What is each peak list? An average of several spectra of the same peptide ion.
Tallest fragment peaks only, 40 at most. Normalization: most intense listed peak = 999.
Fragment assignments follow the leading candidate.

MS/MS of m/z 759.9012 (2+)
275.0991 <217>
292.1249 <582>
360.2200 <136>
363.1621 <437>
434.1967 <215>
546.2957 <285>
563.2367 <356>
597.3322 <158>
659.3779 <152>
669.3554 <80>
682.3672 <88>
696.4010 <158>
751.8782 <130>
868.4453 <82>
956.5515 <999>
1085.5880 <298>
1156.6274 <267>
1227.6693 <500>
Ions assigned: 275.0991 b2-NH3, 292.1249 b2, 360.2200 y3, 363.1621 b3, 434.1967 b4, 546.2957 y4, 563.2367 b5, 597.3322 PVTLW internal, 659.3779 y5, 669.3554 y12-H2O²⁺, 696.4010 PVTLWV internal, 956.5515 y8, 1085.5880 y9, 1156.6274 y10, 1227.6693 y11
Assignment: YQAAEPVTLWVNK (firm)
Calculated monoisotopic mass: 1517.7878 Da; Bond coverage: 7 of 12

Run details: Species: Zea mays. How were the ions fragmented? By CID.